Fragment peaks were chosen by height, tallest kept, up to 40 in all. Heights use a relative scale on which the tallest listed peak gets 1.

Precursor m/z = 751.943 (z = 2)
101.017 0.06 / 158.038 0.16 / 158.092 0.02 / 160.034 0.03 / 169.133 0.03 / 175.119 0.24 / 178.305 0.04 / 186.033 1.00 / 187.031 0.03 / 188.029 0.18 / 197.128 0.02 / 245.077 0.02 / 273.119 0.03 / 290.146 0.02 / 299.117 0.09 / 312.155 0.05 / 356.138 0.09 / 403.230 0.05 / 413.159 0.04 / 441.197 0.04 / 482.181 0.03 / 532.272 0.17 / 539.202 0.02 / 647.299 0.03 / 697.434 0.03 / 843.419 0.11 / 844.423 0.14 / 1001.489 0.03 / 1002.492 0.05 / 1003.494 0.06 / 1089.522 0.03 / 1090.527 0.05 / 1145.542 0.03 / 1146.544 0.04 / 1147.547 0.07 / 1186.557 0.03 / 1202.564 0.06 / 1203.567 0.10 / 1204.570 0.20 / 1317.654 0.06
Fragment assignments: y1 +R at 175.119; y6 at 697.434; y1-NH3 at 158.092
Sequence: AVTIANHVPNVLVR (60%)
Measured neutral mass: 1501.871 Da

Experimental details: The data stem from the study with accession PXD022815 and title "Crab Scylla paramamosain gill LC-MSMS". Taxonomy: Scylla paramamosain. Protein digestion was performed with trypsin. The fragmentation method was HCD, and the measurements were made on Orbitrap Fusion Lumos.